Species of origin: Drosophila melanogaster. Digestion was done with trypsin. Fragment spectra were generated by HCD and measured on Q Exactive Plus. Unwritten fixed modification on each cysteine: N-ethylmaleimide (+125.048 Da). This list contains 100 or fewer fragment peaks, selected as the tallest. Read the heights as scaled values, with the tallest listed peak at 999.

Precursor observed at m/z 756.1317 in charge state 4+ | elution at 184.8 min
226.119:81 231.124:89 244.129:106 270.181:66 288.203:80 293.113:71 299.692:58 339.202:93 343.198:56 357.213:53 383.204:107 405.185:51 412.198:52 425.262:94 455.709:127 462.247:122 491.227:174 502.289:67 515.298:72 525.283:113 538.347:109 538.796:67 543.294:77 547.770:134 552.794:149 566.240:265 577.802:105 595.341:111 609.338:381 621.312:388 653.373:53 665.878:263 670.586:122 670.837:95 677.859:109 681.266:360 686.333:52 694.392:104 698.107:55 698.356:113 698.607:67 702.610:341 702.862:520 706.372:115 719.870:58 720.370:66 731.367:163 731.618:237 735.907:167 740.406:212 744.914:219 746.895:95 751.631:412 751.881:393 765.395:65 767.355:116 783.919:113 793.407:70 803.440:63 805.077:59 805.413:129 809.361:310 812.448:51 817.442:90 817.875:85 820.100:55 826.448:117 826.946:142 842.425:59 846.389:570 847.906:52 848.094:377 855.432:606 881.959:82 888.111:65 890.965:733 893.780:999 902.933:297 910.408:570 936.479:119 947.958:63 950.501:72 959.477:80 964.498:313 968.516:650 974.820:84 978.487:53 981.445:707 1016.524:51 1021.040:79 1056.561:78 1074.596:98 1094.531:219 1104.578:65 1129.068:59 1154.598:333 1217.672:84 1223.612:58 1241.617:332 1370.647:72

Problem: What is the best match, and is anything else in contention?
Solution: VDKHERPELLLGTYEFLATKDYCR (99%)

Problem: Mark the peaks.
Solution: 244.129 (internal DK) | 293.113 (internal YE) | 343.198 (b3) | 383.204 (b6++) | 405.185 (y5++) | 455.709 (y6++) | 462.247 (b4-H2O) | 491.227 (y7++) | 547.770 (y8++) | 552.794 (b9++) | 566.240 (y3) | 609.338 (b10++) | 665.878 (b11++) | 670.586 (y21++++) | 670.837 (y21++++ isotope) | 681.266 (y4) | 694.392 (b12++) | 702.610 (y22++++) | 702.862 (y22++++ isotope) | 731.367 (y23++++) | 731.618 (y23++++ isotope) | 735.907 (b13-H2O++) | 744.914 (b13++) | 751.631 (p-H2O++++) | 751.881 (p-NH3++++) | 765.395 (b6) | 767.355 (y11++) | 805.077 (y19+++) | 805.413 (y19+++ isotope) | 809.361 (y5) | 817.442 (b14-H2O++) | 817.875 (y12++) | 826.448 (b14++) | 826.946 (b14++ isotope) | 846.389 (y13++) | 848.094 (y20+++) | 881.959 (b15-H2O++) | 890.965 (b15++) | 893.780 (y21+++) | 902.933 (y14++) | 910.408 (y6) | 936.479 (y22+++) | 959.477 (y15++) | 964.498 (b16++) | 974.820 (y23+++) | 981.445 (y7) | 1021.040 (b17++) | 1056.561 (b18++) | 1094.531 (y8) | 1104.578 (b9) | 1129.068 (y18++) | 1217.672 (b10) | 1370.647 (y10)